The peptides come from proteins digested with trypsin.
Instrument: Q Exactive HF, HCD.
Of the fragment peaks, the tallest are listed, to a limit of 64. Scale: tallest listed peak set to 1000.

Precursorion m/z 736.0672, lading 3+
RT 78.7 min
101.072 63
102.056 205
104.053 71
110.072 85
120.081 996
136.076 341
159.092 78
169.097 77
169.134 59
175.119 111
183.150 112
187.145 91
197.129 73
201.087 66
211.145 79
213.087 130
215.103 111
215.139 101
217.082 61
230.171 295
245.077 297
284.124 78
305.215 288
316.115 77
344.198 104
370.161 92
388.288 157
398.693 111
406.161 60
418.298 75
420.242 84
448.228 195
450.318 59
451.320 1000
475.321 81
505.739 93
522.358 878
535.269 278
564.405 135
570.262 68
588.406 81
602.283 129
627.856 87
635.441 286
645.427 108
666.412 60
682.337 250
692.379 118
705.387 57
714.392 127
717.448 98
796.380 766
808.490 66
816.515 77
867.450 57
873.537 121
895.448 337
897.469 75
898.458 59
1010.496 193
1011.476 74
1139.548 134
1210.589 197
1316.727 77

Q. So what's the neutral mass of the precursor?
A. The value is 2205.180 Da, the product of (m/z − 1.00728) and 3.

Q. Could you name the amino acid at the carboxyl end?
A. Lysine, i.e. K.

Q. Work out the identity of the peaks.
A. 451.320 -> y1, 522.358 -> y2, 635.441 -> y3, 420.242 -> b1, 535.269 -> b2, 682.337 -> b3, 796.380 -> b4, 895.448 -> b5, 867.450 -> a5, 187.145 -> int. LT-CO, 197.129 -> int. LT-H2O, 201.087 -> int. EA, 215.103 -> int. VD, 215.139 -> int. LT, 217.082 -> int. DE-CO, 245.077 -> int. DE, 316.115 -> int. DEA, 102.056 -> E immonium, 120.081 -> F immonium, 305.215 -> intact tag

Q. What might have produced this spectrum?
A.
1. [+304.2071]-DDFNVDEAFLTIAK[+304.2071], very high, 99%

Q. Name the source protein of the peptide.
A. Ras-related protein RABG3a (RABG3A, Q948K8), residues 161 to 174; the same sequence is also encoded elsewhere (other genes: 1).